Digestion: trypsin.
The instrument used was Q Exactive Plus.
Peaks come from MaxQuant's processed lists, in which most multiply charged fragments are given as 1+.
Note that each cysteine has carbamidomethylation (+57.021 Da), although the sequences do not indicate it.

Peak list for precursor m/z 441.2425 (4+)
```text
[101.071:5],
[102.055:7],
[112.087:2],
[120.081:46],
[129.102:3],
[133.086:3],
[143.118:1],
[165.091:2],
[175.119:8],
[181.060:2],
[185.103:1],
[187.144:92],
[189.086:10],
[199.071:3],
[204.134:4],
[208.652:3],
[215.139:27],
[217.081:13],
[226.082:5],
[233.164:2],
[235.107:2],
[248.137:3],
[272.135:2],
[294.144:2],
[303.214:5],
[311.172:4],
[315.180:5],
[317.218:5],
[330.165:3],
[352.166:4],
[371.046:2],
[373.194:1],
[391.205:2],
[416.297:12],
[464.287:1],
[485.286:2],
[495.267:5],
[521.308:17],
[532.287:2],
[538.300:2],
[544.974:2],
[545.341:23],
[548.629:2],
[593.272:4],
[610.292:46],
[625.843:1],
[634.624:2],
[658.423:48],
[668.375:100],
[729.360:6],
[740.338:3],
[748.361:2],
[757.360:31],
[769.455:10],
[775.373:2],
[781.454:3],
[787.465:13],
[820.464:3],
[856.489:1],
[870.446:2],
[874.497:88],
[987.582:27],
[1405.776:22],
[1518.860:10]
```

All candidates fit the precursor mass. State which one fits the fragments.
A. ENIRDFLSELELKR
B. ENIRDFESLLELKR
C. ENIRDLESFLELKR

Answer A: ENIRDFLSELELKR. Matches (b and y ions) = 13 for A, 11 for B and 10 for C.

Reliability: high
Labelled peaks:
874.497	y7
658.423	y5
610.292	b5-H2O
120.081	immonium F
757.360	b6-H2O
987.582	y8
545.341	y4
1405.776	y11
217.081	int SE
787.465	y6
416.297	y3
1518.860	y12
769.455	y6-H2O
189.086	int SE-CO
175.119	y1
102.055	a1
495.267	b4-H2O
303.214	y2
226.082	b2-H2O
330.165	int LSE
208.652	y3^2
199.071	int SE-H2O
248.137	b4-H2O^2
272.135	int RD
532.287	int IRDF
544.974	y13^3
485.286	y8-H2O^2
870.446	b7-H2O
775.373	b6
112.087	immonium R-NH3
856.489	y7-H2O